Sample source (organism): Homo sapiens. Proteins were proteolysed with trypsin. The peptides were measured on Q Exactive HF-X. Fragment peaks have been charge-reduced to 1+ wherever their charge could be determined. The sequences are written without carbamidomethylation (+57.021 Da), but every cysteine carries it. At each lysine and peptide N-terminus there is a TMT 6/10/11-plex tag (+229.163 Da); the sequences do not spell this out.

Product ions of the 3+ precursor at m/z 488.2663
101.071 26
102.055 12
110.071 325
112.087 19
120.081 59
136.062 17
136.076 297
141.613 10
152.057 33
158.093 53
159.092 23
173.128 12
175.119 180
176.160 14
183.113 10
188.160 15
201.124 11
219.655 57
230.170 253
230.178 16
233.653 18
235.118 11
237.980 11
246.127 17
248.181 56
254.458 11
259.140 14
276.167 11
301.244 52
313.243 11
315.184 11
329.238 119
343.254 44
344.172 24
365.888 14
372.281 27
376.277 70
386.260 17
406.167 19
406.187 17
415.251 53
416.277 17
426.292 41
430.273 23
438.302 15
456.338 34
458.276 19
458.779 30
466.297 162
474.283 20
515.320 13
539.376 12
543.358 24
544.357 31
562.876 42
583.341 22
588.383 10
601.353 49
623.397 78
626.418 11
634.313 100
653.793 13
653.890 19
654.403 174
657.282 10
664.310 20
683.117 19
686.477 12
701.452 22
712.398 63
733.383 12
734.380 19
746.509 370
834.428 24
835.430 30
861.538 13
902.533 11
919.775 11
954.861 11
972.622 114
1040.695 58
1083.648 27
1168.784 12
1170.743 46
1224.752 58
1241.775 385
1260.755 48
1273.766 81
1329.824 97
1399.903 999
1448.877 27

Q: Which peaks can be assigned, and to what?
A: H immonium = 110.07, R-NH3 immonium = 112.09, Y immonium = 136.08, y1-NH3 = 158.09, W immonium = 159.09, y1 = 175.12, cleaved tag = 230.17, b2++ = 233.65, a1 = 301.24, b3++ = 315.18, b1 = 329.24, y2-NH3 = 344.17, a2 = 438.30, b2 = 466.30, y3 = 474.28, y4 = 634.31, b4-H2O = 712.40, y5 = 733.38, y6 = 834.43

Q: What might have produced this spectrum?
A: VHYTVCIWR
Probability: 99%